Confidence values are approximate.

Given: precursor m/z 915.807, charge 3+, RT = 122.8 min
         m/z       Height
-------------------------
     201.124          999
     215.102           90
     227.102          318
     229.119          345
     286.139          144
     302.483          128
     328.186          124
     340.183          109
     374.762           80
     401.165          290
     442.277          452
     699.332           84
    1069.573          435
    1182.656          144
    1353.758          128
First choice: DLGDFPELEYTLGLIGQDGAAKPIGR
Estimated confidence: low
Also possible: none found
Observed mass: 2744.399 Da
Peak annotations: a(2) at 201.124, int(PE) at 227.102, b(2) at 229.119, b(3) at 286.139, b(4) at 401.165, y(4) at 442.277, y(11) at 1069.573, y(12) at 1182.656

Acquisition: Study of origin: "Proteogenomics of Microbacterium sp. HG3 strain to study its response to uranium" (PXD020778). Organism: Microbacterium sp. Experimental condition: strain: HG3. Proteolytic enzyme: trypsin. Instrument used: Q Exactive HF.